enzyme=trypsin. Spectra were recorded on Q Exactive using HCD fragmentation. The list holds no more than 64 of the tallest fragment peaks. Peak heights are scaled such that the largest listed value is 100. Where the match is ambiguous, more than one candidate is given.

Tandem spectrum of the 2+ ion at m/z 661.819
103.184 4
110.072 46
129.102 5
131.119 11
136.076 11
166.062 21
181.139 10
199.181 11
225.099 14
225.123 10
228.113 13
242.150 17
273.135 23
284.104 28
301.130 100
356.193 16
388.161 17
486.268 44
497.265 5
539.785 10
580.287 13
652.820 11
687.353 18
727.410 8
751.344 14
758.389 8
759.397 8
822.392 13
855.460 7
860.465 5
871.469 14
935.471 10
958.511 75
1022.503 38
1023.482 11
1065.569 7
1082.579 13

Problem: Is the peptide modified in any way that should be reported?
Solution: Yes. On the peptide: oxidation on M7 and a heavy SILAC label on R10.

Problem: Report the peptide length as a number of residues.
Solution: 10 amino acid residues.

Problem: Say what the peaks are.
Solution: 181.139: y1 +R[+6.0201] | 822.392: y6 | 935.471: y7 +L | 1022.503: y8 +S | 580.287: y9(2+) +H | 301.130: b2 +YH | 388.161: b3 +S | 687.353: y5-CH4SO | 758.389: y6-CH4SO | 958.511: y8-CH4SO | 273.135: a2 | 652.820: precursor-H2O(2+) | 225.099: internal HS | 110.072: H immonium | 136.076: Y immonium

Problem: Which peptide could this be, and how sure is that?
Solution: YHSLAPM[+15.9949]YYR[+6.0201] [0.99]